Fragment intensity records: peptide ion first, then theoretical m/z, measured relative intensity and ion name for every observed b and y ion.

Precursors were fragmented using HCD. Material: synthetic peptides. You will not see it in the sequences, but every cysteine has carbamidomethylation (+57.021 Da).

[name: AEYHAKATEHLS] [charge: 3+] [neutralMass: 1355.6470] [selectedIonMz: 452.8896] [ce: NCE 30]
mass|Height|Annotation
106.050|190|y1
110.071|370|immonium H
201.087|539|b2
219.134|190|y2
356.193|160|y3
386.193|180|b7^2
428.730|100|y8^2
485.235|70|y4
497.259|509|y9^2
501.209|150|b4
569.767|999|b10^2
572.246|60|b5
578.791|899|y10^2
586.283|170|y5
626.309|70|b11^2
643.312|390|y11^2
657.320|180|y6
700.341|50|b6
785.415|150|y7
856.452|280|y8

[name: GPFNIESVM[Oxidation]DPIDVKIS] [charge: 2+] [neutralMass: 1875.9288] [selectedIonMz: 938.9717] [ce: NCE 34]
mass|Height|Annotation
155.081|869|b2
219.134|90|y2
302.150|480|b3
347.229|999|y3
416.193|799|b4
446.297|370|y4
529.277|440|b5
561.324|230|y5
658.320|180|b6
674.408|10|y6
745.352|80|b7
771.461|689|y7
844.420|90|b8
886.488|90|y8
910.461|40|y16^2
991.455|40|b9
1033.523|140|y9
1106.482|180|b10
1132.592|60|y10
1219.624|210|y11
1316.619|30|b12
1348.667|300|y12
1431.646|70|b13
1461.750|80|y13
1530.714|30|b14
1575.793|70|y14
1722.862|20|y15

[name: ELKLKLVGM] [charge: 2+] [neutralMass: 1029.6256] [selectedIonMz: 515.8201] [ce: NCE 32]
mass|Height|Annotation
150.058|579|y1
207.080|999|y2
243.134|90|b2
306.148|190|y3
371.229|60|b3
394.757|390|y7^2
419.232|90|y4
441.295|150|b8^2
451.299|280|y8^2
484.313|140|b4
547.327|410|y5
612.408|40|b5
660.411|599|y6
725.492|120|b6
788.506|709|y7
824.560|150|b7
881.582|120|b8

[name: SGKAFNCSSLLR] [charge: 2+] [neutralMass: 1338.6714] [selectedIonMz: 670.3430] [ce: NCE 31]
mass|Height|Annotation
145.061|30|b2
175.119|170|y1
273.156|200|b3
288.203|50|y2
344.193|490|b4
401.287|20|y3
488.319|60|y4
491.261|170|b5
575.351|150|y5
598.316|400|y10^2
605.304|20|b6
626.827|120|y11^2
735.382|290|y6
765.335|10|b7
849.425|609|y7
996.493|899|y8
1052.483|30|b10
1067.530|999|y9
1165.567|30|b11